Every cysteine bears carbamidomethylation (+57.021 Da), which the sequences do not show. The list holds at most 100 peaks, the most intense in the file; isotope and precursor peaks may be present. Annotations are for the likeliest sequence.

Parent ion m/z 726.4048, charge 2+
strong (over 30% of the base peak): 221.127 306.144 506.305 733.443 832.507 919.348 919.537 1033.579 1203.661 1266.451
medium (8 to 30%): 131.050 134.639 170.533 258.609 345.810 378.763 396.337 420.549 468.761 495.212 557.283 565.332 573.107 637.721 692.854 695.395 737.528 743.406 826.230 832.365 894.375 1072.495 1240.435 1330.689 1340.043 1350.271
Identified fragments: y9 at 1033.58, a2 at 221.13, y11 at 1203.66, y8 at 919.54, y6 at 733.44, y7 at 832.51, b3 at 306.14, y4 at 506.31, y10-NH3++ at 565.33
Putative peptide: TFGLNSVQVALFR (almost certain)
Modifications: none
Chemical formula: C67H106N18O18
Mass error: +1.2 ppm
Measured neutral mass: 1450.795 Da
Specificity: one end was not made by the enzyme

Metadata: The biological source of the sample is Saccharomyces cerevisiae. Experimental condition: material: mitochondria (mitoplasts); genotype: wild type; extract: anti-succinyllysine enrichment. The peptides come from proteins digested with trypsin. Mass spectrometer LTQ Orbitrap Elite, fragmentation HCD.